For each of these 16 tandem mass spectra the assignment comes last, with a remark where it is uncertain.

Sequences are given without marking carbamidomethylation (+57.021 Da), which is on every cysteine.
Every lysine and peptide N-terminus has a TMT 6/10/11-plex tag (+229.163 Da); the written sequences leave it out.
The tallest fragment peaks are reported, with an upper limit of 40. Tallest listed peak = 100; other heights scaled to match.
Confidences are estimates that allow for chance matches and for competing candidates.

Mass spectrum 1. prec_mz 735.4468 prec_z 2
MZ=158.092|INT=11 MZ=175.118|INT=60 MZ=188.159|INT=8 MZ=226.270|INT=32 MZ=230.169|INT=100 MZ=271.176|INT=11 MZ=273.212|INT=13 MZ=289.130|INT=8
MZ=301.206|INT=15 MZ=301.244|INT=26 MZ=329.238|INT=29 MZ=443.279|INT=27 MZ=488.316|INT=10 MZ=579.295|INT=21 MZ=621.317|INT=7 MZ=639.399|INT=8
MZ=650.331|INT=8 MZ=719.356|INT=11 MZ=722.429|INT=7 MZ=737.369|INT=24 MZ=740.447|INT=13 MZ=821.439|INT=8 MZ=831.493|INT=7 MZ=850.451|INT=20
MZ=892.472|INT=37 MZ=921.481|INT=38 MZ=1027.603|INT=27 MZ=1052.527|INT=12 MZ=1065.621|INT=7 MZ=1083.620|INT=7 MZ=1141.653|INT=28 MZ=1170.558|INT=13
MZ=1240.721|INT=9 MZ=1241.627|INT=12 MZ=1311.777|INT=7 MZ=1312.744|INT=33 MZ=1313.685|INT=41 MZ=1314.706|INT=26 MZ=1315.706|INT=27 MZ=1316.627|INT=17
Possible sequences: {"VNPVTLETVLR": "99%"}
Mass error: -1.7 ppm | Matched intensity: 44% | Bonds covered: 7 of 10 | Species: Homo sapiens | Stretches of unproven order: P3-V4, L6-E7, V9-L10
Labelled peaks: y_1+ +R (175.118), y_4+ +TVL (488.316), y_7+ +TLE (831.493), y_9+ +PV (1027.603), y_10+ +N (1141.653), b_1+ +V (329.238), b_2+ +N (443.279), b_4+ +PV (639.399), b_5+ +T (740.447), b_8+ +LET (1083.620), y_1-NH3+ (158.092), y_2-NH3+ (271.176), a_1+ (301.244), tag ion (230.169)

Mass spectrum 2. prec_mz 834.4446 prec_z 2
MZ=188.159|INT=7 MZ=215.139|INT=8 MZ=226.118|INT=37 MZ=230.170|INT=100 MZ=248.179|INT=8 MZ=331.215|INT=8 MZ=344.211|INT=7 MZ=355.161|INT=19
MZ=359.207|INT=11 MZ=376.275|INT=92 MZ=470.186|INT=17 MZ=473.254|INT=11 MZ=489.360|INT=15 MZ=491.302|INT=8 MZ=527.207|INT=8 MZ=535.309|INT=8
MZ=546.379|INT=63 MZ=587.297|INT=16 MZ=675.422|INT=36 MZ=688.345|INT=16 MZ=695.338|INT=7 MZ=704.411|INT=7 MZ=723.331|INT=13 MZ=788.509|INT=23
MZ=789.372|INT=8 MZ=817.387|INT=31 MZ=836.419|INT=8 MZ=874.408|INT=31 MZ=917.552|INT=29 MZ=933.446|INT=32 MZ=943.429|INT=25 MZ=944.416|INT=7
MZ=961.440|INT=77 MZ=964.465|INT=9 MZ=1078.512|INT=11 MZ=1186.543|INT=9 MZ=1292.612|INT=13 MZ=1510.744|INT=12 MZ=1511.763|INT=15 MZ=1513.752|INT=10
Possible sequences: {"EGFCLQNVDK": "99%"}
Mass error: -0.5 ppm | Matched intensity: 34% | Bonds covered: 7 of 9 | Species: Homo sapiens | Stretches of unproven order: G2-C4
Labelled peaks: y_1+ +K (376.275), y_2+ +D (491.302), y_4+ +NV (704.411), b_1+ +E (359.207), b_4+ +GFC (723.331), b_5+ +L (836.419), b_6+ +Q (964.465), b_7+ +N (1078.512), b_9+ +VD (1292.612), a_1+ (331.215), a_3+ (535.309), a_4+ (695.338), tag ion (230.170)

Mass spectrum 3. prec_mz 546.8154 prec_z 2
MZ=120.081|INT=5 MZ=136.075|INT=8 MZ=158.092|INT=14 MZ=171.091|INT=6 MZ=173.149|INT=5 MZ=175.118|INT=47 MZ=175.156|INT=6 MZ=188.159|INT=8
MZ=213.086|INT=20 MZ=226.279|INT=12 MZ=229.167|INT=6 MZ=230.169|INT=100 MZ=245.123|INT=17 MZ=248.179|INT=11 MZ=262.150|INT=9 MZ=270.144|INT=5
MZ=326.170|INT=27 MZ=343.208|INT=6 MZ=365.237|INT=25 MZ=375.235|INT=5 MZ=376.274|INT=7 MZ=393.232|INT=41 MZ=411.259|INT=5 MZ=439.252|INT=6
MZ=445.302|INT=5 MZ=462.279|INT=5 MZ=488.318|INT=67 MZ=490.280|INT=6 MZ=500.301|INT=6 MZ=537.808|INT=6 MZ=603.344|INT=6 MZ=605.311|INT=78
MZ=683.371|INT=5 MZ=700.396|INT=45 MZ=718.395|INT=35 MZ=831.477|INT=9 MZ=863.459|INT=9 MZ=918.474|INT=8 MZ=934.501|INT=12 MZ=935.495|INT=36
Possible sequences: {"YPDIISR": "99%"}
Mass error: -1.4 ppm | Matched intensity: 78% | Bonds covered: 6 of 6 | Species: Homo sapiens | Stretches of unproven order: none
Labelled peaks: y_1+ +R (175.118), y_2+ +S (262.150), y_3+ +I (375.235), y_4+ +I (488.318), y_5+ +D (603.344), y_6+ +P (700.396), b_1+ +Y (393.232), b_2+ +P (490.280), b_3+ +D (605.311), b_4+ +I (718.395), b_5+ +I (831.477), y_1-NH3+ (158.092), y_2-NH3+ (245.123), y_6-NH3+ (683.371), a_1+ (365.237), p-H2O++ (537.808), int PD (213.086), int PDI (326.170), int PDII (439.252), immonium Y (136.075), tag ion (230.169)

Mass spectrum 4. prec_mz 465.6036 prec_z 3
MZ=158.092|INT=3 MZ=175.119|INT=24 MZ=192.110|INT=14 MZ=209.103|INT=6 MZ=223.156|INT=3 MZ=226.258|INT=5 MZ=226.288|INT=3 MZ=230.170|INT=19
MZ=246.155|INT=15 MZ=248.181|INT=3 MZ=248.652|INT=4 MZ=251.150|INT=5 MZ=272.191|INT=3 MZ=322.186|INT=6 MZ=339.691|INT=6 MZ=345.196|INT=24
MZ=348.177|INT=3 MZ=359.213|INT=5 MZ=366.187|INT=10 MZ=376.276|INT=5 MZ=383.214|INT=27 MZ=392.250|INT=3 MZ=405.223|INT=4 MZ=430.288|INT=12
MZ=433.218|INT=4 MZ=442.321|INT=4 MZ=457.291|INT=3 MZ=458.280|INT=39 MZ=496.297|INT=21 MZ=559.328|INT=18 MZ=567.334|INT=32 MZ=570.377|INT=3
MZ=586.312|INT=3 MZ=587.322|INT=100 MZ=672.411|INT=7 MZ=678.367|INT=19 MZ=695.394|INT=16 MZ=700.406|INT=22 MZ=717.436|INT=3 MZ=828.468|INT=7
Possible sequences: {"DLEIQALHAR": "99%"}
Mass error: +0.7 ppm | Matched intensity: 89% | Bonds covered: 9 of 9 | Species: Homo sapiens | Stretches of unproven order: none
Labelled peaks: y_1+ +R (175.119), y_2+ +A (246.155), y_3+ +H (383.214), y_3++ (192.110), y_4+ +L (496.297), y_4++ (248.652), y_5+ +A (567.334), y_6+ +Q (695.394), b_1+ +D (345.196), b_2+ +L (458.280), b_3+ +E (587.322), b_4+ +I (700.406), b_5+ +Q (828.468), y_1-NH3+ (158.092), y_3-NH3+ (366.187), y_6-NH3+ (678.367), y_6-NH3++ (339.691), a_2+ (430.288), a_3+ (559.328), a_4+ (672.411), int HA (209.103), int LH-CO (223.156), int LH (251.150), int ALH (322.186), tag ion (230.170)

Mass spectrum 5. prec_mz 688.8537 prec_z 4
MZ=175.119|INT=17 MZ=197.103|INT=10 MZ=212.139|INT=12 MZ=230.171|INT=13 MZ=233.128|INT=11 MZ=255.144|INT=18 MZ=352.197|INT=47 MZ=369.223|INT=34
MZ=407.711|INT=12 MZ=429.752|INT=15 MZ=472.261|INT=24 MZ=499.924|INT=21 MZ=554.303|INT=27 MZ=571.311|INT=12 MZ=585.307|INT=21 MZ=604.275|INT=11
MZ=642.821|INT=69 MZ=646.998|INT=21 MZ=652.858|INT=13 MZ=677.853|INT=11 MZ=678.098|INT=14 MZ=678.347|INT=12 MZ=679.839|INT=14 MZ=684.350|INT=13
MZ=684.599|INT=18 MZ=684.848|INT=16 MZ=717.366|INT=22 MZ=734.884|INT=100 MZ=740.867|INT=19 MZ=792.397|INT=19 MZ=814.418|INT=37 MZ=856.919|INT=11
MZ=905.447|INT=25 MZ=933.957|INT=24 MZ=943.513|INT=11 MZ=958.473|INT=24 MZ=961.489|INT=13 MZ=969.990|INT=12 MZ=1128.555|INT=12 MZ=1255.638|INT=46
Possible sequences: {"RPSGTGTGPEDGRPSLGSPYGQPPR": "99%"}
Mass error: -1.3 ppm | Matched intensity: 83% | Bonds covered: 13 of 24 | Species: Homo sapiens | Stretches of unproven order: R1-T7, G12-R13, P14-L16, G17-S18
Labelled peaks: y_1+ +R (175.119), y_3+ +PP (369.223), y_5+ +GQ (554.303), y_6+ +Y (717.366), y_7+ +P (814.418), y_7++ (407.711), y_9+ +GS (958.473), y_12+ +PSL (1255.638), y_14++ +GR (734.884), y_15++ +D (792.397), y_16++ +E (856.919), y_17++ +P (905.447), y_18++ +G (933.957), b_8+ (943.513), b_8++ (472.261), b_10++ +PE (585.307), b_11++ +D (642.821), b_13+++ +GR (499.924), b_18++ (969.990), b_18+++ (646.998), b_21++ +PYG (1128.555), y_2-NH3+ (255.144), y_3-NH3+ (352.197), b_13-NH3++ (740.867), p-H2O++++ (684.350), p-NH3++++ (684.599), tag ion (230.171), p-NH3++++ isotope (684.848)

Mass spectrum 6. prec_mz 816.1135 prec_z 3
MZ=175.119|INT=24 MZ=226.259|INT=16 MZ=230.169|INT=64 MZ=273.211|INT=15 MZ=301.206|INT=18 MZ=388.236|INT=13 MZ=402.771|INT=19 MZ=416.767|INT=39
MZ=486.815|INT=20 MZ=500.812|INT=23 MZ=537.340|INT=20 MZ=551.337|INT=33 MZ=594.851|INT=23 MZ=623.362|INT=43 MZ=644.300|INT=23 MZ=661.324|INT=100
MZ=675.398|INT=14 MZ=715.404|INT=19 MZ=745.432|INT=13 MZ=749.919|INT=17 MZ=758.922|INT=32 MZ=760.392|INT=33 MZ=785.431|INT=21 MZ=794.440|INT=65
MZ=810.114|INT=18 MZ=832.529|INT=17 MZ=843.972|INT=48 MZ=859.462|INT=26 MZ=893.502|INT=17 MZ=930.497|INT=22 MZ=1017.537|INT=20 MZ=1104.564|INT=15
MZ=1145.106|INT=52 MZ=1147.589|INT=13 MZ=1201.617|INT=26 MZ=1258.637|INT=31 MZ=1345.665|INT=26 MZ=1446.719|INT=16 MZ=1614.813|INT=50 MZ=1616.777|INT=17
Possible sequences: {"ASSKPATSGPSSAVVPNTSSR": "99%"}
Mass error: -1.7 ppm | Matched intensity: 83% | Bonds covered: 14 of 20 | Species: Homo sapiens | Stretches of unproven order: S3-K4, P5-A6, P16-S20
Labelled peaks: y_1+ +R (175.119), y_6+ (661.324), y_7+ +V (760.392), y_8+ +V (859.462), y_9+ +A (930.497), y_10+ +S (1017.537), y_11+ +S (1104.564), y_12+ +P (1201.617), y_13+ +G (1258.637), y_14+ +S (1345.665), y_15+ +T (1446.719), y_17+ +PA (1614.813), b_1+ +A (301.206), b_2+ +S (388.236), b_4+ +SK (832.529), b_4++ (416.767), b_6++ +PA (500.812), b_7++ +T (551.337), b_8++ +S (594.851), b_9++ +G (623.362), b_11++ +PS (715.404), b_12++ +S (758.922), b_13++ +A (794.440), b_14++ +V (843.972), b_15++ +V (893.502), y_6-NH3+ (644.300), b_12-H2O++ (749.919), b_13-H2O++ (785.431), a_1+ (273.211), p-H2O+++ (810.114), tag ion (230.169)

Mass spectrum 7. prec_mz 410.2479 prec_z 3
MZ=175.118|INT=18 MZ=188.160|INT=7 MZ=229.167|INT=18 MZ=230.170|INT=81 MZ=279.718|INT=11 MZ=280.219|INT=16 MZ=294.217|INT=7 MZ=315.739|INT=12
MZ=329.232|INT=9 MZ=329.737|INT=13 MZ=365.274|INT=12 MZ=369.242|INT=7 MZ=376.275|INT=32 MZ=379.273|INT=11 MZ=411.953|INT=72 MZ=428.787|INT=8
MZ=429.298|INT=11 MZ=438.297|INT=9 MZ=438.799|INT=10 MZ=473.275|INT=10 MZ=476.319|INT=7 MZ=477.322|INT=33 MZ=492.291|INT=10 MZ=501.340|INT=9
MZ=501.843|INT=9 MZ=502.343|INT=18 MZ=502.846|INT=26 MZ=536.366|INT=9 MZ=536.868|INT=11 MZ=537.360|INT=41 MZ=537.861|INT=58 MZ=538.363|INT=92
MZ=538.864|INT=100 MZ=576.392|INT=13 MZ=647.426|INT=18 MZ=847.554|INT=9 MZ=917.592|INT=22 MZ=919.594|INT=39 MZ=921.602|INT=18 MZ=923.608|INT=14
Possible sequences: {"RLQELNAR": "90%"}
Mass error: -2.6 ppm | Matched intensity: 13% | Bonds covered: 3 of 7 | Species: Homo sapiens | Stretches of unproven order: R1-E4, L5-N6
Labelled peaks: y_1+ +R (175.118), y_4+ +LNA (473.275), b_6++ (492.291), tag ion (230.170)

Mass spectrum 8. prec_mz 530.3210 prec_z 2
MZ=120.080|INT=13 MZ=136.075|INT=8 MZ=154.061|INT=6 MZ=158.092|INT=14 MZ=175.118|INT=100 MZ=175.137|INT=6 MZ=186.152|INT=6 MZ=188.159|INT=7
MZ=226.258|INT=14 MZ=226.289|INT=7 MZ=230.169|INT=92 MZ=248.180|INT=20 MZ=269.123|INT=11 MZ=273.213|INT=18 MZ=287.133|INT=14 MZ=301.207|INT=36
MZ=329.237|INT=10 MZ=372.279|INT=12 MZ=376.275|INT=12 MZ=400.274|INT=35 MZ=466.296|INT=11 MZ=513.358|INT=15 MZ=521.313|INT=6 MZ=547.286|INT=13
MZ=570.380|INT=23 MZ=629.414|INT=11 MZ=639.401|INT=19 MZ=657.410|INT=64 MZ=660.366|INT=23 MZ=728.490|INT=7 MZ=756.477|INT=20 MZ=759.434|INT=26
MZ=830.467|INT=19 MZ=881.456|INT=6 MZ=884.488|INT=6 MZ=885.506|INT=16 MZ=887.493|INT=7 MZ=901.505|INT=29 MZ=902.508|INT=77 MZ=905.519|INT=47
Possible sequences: {"AVLGSVER": "99%"}
Mass error: -1.2 ppm | Matched intensity: 61% | Bonds covered: 7 of 7 | Species: Homo sapiens | Stretches of unproven order: none
Labelled peaks: y_1+ +R (175.118), y_5+ (547.286), y_6+ +L (660.366), y_7+ +V (759.434), b_1+ +A (301.207), b_2+ +V (400.274), b_3+ +L (513.358), b_4+ +G (570.380), b_5+ +S (657.410), b_6+ +V (756.477), y_1-NH3+ (158.092), y_2-NH3+ (287.133), b_5-H2O+ (639.401), a_1+ (273.213), a_2+ (372.279), a_5+ (629.414), p-H2O++ (521.313), tag ion (230.169)

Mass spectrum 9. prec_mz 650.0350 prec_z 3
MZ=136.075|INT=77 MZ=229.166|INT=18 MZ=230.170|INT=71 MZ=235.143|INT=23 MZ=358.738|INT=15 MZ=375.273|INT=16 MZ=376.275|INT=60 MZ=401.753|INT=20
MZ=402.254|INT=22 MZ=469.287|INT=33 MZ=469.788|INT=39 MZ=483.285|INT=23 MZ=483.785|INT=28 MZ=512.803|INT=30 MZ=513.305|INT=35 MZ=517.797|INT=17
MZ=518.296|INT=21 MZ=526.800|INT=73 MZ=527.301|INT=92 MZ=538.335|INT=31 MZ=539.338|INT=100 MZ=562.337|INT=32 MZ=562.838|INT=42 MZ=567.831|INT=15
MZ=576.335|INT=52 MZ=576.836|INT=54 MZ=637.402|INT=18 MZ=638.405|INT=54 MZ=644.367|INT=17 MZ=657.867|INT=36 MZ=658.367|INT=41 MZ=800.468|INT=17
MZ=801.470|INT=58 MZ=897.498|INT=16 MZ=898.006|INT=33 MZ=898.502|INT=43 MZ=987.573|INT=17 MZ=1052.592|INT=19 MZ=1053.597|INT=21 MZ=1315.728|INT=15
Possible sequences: {"REEPEALYAAVNK": "50%"}
Labelled peaks: y_1+ +K (376.275), b_3+ +REE (644.367), immonium Y (136.075), tag ion (230.170)

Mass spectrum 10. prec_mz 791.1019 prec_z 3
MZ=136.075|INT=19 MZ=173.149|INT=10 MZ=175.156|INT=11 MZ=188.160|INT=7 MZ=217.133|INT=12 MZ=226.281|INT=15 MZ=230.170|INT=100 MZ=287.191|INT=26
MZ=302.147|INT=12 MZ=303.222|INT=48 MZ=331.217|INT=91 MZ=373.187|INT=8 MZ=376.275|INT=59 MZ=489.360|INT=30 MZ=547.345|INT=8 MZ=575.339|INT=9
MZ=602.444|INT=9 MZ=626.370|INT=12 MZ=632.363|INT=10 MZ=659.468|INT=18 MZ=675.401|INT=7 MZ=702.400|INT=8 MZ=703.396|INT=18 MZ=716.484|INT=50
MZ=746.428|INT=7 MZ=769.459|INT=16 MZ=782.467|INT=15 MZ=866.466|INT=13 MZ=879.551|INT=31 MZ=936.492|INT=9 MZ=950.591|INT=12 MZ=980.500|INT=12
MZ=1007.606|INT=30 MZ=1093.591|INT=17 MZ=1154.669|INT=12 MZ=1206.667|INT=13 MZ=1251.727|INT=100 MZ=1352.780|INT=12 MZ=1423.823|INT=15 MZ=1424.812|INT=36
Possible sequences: {"TTGNVYAYEAVEQLNIK": "90%"}
Mass error: +0.1 ppm | Matched intensity: 44% | Bonds covered: 6 of 16 | Species: Homo sapiens | Stretches of unproven order: T2-V5, Y6-A7, Y8-Q13, L14-N15
Labelled peaks: y_1+ +K (376.275), y_2+ +I (489.360), y_4+ +LN (716.484), b_1+ +T (331.217), b_5+ (702.400), b_7+ +YA (936.492), a_1+ (303.222), immonium Y (136.075), tag ion (230.170)

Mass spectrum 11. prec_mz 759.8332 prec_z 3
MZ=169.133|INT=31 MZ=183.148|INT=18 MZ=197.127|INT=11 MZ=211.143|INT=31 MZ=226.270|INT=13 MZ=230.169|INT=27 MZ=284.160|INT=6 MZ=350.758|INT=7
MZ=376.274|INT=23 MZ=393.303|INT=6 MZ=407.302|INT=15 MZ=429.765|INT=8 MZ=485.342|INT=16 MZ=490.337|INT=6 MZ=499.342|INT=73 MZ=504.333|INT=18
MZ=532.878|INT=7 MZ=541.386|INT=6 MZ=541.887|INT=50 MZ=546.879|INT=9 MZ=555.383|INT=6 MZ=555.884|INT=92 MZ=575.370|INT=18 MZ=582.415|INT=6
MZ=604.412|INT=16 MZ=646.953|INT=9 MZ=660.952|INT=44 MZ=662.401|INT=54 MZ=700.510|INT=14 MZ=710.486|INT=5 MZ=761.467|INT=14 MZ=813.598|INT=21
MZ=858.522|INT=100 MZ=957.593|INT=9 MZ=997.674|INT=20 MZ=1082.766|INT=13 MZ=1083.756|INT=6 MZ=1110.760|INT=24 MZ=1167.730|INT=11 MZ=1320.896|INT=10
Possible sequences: {"LKLPSIPLVPVSAQK": "99%"}
Mass error: -1.2 ppm | Matched intensity: 86% | Bonds covered: 12 of 14 | Species: Homo sapiens | Stretches of unproven order: L1-K2, P4-S5
Labelled peaks: y_1+ +K (376.274), y_2+ +Q (504.333), y_3+ +A (575.370), y_4+ +S (662.401), y_5+ +V (761.467), y_6+ +P (858.522), y_6++ (429.765), y_7+ +V (957.593), y_9+ +PL (1167.730), b_2+ +LK (700.510), b_2++ (350.758), b_3+ +L (813.598), b_3++ (407.302), b_5+ +PS (997.674), b_5++ (499.342), b_6+ +I (1110.760), b_6++ (555.884), b_7++ +P (604.412), b_8+ +L (1320.896), b_8++ (660.952), b_9++ +V (710.486), b_5-H2O++ (490.337), b_6-H2O++ (546.879), a_6+ (1082.766), int VP-CO (169.133), int LP-CO (183.148), int VP (197.127), int LP (211.143), int PVS (284.160), tag ion (230.169)

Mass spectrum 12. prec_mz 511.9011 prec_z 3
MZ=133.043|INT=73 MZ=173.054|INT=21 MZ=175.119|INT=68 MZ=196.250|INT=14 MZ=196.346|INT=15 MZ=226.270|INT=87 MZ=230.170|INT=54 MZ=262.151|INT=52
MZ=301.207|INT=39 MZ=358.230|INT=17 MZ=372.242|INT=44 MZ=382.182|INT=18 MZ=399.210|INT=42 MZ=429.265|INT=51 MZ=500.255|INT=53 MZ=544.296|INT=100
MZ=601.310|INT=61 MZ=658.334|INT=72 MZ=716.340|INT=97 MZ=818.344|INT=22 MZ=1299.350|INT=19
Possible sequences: {"AAGDGDCGTTHSR": "99%"}
Mass error: -1.7 ppm | Matched intensity: 85% | Bonds covered: 11 of 12 | Species: Homo sapiens | Stretches of unproven order: G8-T9
Labelled peaks: y_1+ +R (175.119), y_2+ +S (262.151), y_3+ +H (399.210), y_4+ +T (500.255), y_6+ +GT (658.334), y_7+ +C (818.344), b_1+ +A (301.207), b_2+ +A (372.242), b_3+ +G (429.265), b_4+ +D (544.296), b_5+ +G (601.310), b_6+ +D (716.340), y_3-NH3+ (382.182), int GD (173.054), immonium C(cam) (133.043), tag ion (230.170)

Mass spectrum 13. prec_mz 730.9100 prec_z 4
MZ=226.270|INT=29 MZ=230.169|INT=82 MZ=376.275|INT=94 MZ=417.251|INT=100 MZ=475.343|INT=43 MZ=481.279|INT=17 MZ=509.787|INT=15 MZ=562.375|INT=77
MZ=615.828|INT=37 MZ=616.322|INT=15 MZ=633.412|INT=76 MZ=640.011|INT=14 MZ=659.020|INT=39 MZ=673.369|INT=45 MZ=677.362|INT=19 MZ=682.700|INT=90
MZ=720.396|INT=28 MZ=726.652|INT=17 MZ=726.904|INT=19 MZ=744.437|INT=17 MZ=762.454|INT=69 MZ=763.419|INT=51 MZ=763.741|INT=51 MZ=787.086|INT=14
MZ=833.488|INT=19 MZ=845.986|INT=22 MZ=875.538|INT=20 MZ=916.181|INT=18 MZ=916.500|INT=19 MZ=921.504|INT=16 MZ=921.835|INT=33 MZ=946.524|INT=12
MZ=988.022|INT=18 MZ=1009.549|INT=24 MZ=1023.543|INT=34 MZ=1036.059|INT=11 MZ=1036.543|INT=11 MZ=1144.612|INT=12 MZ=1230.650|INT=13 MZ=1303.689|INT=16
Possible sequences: {"MKDQGPDKENSGAIEASVK": "99%"}
Mass error: -1.3 ppm | Matched intensity: 73% | Bonds covered: 12 of 18 | Species: Homo sapiens | Stretches of unproven order: M1-D3, P6-D7, K8-S11
Labelled peaks: y_1+ +K (376.275), y_2+ +V (475.343), y_3+ +S (562.375), y_4+ +A (633.412), y_5+ +E (762.454), y_6+ +I (875.538), y_12++ (845.986), b_3+ +MKD (833.488), b_3++ (417.251), b_4++ +Q (481.279), b_5++ +G (509.787), b_7+ +PD (1230.650), b_7++ (615.828), b_11+++ (640.011), b_12++ +G (988.022), b_12+++ (659.020), b_13++ +A (1023.543), b_13+++ (682.700), b_14+++ +I (720.396), b_15++ +E (1144.612), b_16+++ +A (787.086), y_5-H2O+ (744.437), y_16-NH3++ (1036.059), p-NH3++++ (726.652), tag ion (230.169), p-NH3++++ isotope (726.904)

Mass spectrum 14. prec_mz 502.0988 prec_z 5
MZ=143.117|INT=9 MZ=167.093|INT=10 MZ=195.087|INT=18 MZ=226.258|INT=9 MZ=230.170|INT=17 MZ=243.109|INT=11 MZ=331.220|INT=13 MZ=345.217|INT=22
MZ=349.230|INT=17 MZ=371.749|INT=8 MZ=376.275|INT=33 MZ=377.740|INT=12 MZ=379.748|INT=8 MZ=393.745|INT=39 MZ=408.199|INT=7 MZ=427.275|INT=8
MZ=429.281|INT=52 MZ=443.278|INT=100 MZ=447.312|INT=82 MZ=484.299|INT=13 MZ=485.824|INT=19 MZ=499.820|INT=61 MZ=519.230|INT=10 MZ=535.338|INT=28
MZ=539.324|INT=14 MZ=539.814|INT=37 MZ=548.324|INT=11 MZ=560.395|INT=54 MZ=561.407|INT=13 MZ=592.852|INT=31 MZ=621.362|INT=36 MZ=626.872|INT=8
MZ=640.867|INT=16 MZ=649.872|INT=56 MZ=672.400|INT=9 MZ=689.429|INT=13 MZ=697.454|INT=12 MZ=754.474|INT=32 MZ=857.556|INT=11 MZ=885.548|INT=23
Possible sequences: {"RFGVPVIADGGIQNVGHIAK": "99%"}
Mass error: -0.4 ppm | Matched intensity: 83% | Bonds covered: 16 of 19 | Species: Homo sapiens | Stretches of unproven order: R1-V4
Labelled peaks: y_1+ +K (376.275), y_2+ +A (447.312), y_3+ +I (560.395), y_4+ +H (697.454), y_4++ (349.230), y_5+ +G (754.474), y_5++ (377.740), y_6++ +V (427.275), y_7++ +N (484.299), y_8++ +Q (548.324), b_4+ (689.429), b_4++ (345.217), b_5++ +P (393.745), b_6+ +V (885.548), b_6++ (443.278), b_7++ +I (499.820), b_8++ +A (535.338), b_9++ +D (592.852), b_10++ +G (621.362), b_11++ +G (649.872), y_8-NH3++ (539.814), b_4-NH3+ (672.400), b_11-H2O++ (640.867), a_6+ (857.556), int GH-CO (167.093), int GH (195.087), int QN (243.109), int NVGH (408.199), tag ion (230.170)

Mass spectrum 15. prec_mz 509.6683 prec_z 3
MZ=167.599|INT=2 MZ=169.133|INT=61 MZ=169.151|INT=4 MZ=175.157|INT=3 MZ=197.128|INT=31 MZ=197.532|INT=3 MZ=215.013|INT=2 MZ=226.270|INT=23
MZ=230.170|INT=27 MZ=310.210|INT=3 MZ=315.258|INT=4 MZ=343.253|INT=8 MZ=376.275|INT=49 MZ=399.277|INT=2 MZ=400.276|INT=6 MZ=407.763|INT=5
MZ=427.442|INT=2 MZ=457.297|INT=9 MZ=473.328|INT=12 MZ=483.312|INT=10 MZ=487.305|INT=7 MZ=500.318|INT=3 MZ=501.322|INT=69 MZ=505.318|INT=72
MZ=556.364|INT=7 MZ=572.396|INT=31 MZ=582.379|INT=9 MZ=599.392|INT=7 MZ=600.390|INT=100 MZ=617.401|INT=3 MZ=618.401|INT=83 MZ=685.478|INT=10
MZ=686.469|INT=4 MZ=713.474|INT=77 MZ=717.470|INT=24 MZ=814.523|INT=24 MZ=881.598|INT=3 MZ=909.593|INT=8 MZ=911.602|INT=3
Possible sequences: {"LGTVLPVIEK": "99%"}
Mass error: -1.2 ppm | Matched intensity: 91% | Bonds covered: 9 of 9 | Species: Homo sapiens | Stretches of unproven order: none
Labelled peaks: y_1+ +K (376.275), y_2+ +E (505.318), y_3+ +I (618.401), y_4+ +V (717.470), y_5+ +P (814.523), y_5++ (407.763), b_1+ +L (343.253), b_2+ +G (400.276), b_3+ +T (501.322), b_4+ +V (600.390), b_5+ +L (713.474), b_7+ +PV (909.593), y_2-H2O+ (487.305), b_3-H2O+ (483.312), b_4-H2O+ (582.379), a_1+ (315.258), a_3+ (473.328), a_4+ (572.396), a_5+ (685.478), a_7+ (881.598), int PV-CO (169.133), int PV (197.128), int VLP (310.210), tag ion (230.170)

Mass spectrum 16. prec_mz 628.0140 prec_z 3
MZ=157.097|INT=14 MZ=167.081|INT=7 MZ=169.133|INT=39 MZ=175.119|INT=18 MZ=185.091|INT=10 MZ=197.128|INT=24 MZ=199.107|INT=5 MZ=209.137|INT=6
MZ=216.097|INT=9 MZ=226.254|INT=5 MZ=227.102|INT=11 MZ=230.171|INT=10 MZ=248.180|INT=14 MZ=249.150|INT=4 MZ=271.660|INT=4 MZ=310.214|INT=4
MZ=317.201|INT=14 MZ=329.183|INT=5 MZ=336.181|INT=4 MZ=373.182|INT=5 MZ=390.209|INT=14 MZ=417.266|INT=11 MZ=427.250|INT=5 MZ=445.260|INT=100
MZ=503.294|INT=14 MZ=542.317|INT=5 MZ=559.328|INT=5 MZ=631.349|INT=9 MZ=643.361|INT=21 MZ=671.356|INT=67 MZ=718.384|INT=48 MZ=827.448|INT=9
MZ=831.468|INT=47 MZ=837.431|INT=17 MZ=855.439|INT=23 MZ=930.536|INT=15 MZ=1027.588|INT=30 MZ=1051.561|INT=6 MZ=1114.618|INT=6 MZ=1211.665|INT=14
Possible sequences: {"SQPEPSPVLSQLSQR": "99%"}
Mass error: +2.3 ppm | Matched intensity: 94% | Bonds covered: 13 of 14 | Species: Homo sapiens | Stretches of unproven order: S13-Q14
Labelled peaks: y_1+ +R (175.119), y_3+ +SQ (390.209), y_4+ +L (503.294), y_5+ +Q (631.349), y_6+ +S (718.384), y_7+ +L (831.468), y_8+ +V (930.536), y_9+ +P (1027.588), y_10+ +S (1114.618), y_11+ +P (1211.665), b_1+ +S (317.201), b_2+ +Q (445.260), b_3+ +P (542.317), b_4+ +E (671.356), b_6+ +PS (855.439), b_8+ +PV (1051.561), y_3-NH3+ (373.182), b_2-H2O+ (427.250), b_6-H2O+ (837.431), a_2+ (417.266), a_4+ (643.361), a_6+ (827.448), int PS-CO (157.097), int PS-H2O (167.081), int PV-CO (169.133), int PS (185.091), int PV (197.128), int PE-CO (199.107), int SQ (216.097), int PE (227.102), int PVL (310.214), int LSQ (329.183), tag ion (230.171)

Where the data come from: The sample originates from Homo sapiens. Conditions of this sample: strain: SaOS-2; material: osteosarcoma cells; tmt mix: MST4 overexpression and empty vector control, three replicates each. Proteins were subjected to digestion with trypsin. Instrument and fragmentation method: Orbitrap Fusion, HCD.